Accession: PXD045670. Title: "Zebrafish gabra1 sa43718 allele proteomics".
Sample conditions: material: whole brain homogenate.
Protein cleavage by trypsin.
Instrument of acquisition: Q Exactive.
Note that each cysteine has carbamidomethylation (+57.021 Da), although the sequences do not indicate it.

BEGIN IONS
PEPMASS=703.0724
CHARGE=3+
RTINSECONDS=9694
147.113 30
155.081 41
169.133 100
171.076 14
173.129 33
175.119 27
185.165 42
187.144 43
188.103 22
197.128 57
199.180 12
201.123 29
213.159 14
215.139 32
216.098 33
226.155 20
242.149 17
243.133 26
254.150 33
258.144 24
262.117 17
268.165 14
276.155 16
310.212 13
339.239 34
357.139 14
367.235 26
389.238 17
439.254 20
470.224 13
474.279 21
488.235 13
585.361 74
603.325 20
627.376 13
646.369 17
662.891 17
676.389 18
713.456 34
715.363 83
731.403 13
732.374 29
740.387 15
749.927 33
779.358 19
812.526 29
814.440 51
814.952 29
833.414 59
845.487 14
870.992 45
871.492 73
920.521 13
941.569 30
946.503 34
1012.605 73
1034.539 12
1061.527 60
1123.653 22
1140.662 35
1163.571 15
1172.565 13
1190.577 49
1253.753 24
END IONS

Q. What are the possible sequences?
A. IGPVLESSALQAEVKPVLEK
Estimated probability: 99%

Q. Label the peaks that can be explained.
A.
147.113	y1
276.155	y2
389.238	y3
585.361	y5
713.456	y6
812.526	y7
941.569	y8
1012.605	y9
1140.662	y10
1253.753	y11
627.376	y11^2
662.891	y12^2
749.927	y14^2
814.440	y15^2
870.992	y16^2
920.521	y17^2
646.369	y18^3
268.165	b3
367.235	b4
258.144	y2-18
339.239	a4
254.150	internal GPV
310.212	internal PVL
439.254	internal PVLE
871.492	y16^2+i